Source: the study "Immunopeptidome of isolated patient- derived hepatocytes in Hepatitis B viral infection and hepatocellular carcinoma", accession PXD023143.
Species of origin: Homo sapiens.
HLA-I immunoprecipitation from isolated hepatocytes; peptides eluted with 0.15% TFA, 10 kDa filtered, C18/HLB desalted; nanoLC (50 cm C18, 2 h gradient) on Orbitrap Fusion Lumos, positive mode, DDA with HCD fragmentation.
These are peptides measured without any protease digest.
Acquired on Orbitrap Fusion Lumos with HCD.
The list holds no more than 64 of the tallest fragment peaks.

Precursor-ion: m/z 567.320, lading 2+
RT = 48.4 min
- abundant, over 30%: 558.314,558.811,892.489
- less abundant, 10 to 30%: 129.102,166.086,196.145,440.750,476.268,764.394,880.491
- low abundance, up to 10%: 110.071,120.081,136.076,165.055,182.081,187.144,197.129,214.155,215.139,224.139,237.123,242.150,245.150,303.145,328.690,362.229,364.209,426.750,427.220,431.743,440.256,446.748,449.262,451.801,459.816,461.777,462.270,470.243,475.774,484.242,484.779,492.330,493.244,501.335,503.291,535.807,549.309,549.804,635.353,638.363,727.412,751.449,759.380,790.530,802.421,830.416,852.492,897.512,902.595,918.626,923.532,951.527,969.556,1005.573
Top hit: QLKERLEAF
Conf.: near certain
Modifications: none
Formula: C51H84N14O15
Theoretical neutral mass: 1132.6241 Da
Bond coverage: 6 of 8
Taxon: Homo sapiens
Measured neutral mass: 1132.625 Da
Residues whose order the peaks leave open: R5-E7
What each peak is: 120.081 is F immonium, 166.086 is y1, 214.155 is a2, 224.139 is b2-H2O, 237.123 is y2, 242.150 is b2, 440.256 is b7-H2O^2+, 440.750 is b7-NH3^2+, 446.748 is y7^2+, 449.262 is b7^2+, 475.774 is b8-H2O^2+, 476.268 is b8-NH3^2+, 484.779 is b8^2+, 503.291 is y8^2+, 558.314 is p-H2O^2+, 558.811 is p-NH3^2+, 635.353 is y5, 638.363 is b5-NH3, 751.449 is b6-NH3, 764.394 is y6, 880.491 is b7-NH3, 892.489 is y7, 897.512 is b7, 951.527 is b8-NH3, 1005.573 is y8